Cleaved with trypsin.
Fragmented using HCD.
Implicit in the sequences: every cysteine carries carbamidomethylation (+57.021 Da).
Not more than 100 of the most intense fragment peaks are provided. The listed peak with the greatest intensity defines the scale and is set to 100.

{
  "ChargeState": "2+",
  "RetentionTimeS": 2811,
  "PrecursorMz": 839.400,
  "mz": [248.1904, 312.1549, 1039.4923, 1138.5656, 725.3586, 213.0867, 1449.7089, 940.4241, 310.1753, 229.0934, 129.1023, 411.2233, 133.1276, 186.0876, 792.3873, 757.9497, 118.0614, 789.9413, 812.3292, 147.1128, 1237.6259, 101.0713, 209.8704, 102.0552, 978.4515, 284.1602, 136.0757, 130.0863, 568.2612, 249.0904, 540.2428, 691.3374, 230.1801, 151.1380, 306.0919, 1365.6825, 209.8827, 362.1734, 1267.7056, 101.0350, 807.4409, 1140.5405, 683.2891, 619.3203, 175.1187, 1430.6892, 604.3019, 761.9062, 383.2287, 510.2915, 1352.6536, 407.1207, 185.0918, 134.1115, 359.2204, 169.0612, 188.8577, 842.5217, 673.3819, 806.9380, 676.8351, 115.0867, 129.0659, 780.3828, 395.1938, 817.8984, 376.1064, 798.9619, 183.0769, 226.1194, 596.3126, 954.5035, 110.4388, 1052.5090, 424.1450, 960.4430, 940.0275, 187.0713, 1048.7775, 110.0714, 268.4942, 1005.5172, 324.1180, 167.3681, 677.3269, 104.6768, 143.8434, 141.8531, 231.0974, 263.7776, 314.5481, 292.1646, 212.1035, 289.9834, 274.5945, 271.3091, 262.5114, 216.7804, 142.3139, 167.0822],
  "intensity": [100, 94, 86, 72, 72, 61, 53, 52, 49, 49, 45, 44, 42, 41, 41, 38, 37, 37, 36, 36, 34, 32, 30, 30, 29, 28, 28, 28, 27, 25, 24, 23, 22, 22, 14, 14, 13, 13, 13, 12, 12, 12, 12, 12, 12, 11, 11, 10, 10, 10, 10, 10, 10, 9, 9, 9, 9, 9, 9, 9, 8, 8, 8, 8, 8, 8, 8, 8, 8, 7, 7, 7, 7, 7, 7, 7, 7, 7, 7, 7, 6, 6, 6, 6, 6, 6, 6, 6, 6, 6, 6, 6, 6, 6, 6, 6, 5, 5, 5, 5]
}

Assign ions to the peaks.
[(147.11, "y1 +K"), (310.18, "y2 +Y"), (568.26, "y4 +EE"), (683.29, "y5 +D"), (812.33, "y6 +E"), (940.42, "y7 +K"), (1039.49, "y8 +V"), (1138.57, "y9 +V"), (1237.63, "y10 +V"), (619.32, "y10^2"), (1352.65, "y11 +D"), (676.84, "y11^2"), (1449.71, "y12 +P"), (725.36, "y12^2"), (101.04, "b1 +[+43.0058]-G"), (229.09, "b2 +Q"), (540.24, "b5 +PDV"), (129.10, "y1-18"), (130.09, "y1-17"), (292.16, "y2-18"), (780.38, "y13-18^2"), (424.15, "b4-17"), (312.15, "int. PDV"), (411.22, "int. PDVV"), (510.29, "int. PDVVV"), (101.07, "immonium Q"), (102.06, "immonium E"), (136.08, "immonium Y")]

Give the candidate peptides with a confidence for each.
[+43.0058]-GQPDVVVKEDEEYK (prob. 0.99)